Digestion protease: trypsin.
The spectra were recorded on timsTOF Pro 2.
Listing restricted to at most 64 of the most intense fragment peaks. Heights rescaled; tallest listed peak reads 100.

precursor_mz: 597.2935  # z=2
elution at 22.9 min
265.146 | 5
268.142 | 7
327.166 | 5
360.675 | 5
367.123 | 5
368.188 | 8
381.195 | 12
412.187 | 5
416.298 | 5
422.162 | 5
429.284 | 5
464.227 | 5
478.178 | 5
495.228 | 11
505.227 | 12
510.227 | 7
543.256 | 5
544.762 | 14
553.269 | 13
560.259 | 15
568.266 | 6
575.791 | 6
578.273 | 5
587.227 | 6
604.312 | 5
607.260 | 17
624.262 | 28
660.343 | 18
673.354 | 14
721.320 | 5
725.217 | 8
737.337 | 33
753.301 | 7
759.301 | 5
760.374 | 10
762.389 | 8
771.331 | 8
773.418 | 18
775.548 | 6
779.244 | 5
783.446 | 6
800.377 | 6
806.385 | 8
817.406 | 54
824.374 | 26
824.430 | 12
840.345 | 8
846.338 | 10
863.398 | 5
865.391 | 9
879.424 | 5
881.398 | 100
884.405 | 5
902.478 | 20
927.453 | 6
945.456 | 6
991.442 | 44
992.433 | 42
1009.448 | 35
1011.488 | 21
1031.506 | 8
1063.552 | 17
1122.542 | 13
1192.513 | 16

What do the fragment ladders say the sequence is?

The 2+ precursor ion, m/z 597.2935, has neutral mass 1192.572 Da.

y series, C-terminal residue first, counted from water plus a proton (19.018):
y ion 495.228: +476.210 = residues not identified by this step
y ion 624.262: +129.034 = E
y ion 737.337: +113.075 = L/I
y ion 824.374: +87.037 = S
y ion 881.398: +57.024 = G
y ion 1009.448: +128.050 = Q
y ion 1122.542: +113.094 = L/I
Between the last y ion and the whole peptide (MH+): 71.04 = A

So far the sequence reads ALQGSLE[gap 476.210], with masses in place of the unread parts. L stands for leucine or isoleucine, which have the same mass.

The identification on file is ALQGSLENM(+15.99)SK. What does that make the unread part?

476.210: NM(+15.99)SK, 476.205 by calculation
The whole peptide comes to 1192.576 Da, against 1192.572 measured.

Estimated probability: 0.99
Ions assigned: 495.228 [y4]; 624.262 [y5]; 737.337 [y6]; 824.374 [y7]; 881.398 [y8]; 1009.448 [y9]; 505.227 [y9(2+)]; 1122.542 [y10]; 560.259 [y5-CH4SO]; 760.374 [y7-CH4SO]; 806.385 [y7-H2O]; 863.398 [y8-H2O]; 945.456 [y9-CH4SO]; 991.442 [y9-H2O]; 992.433 [y9-NH3]; 553.269 [y10-NH3(2+)]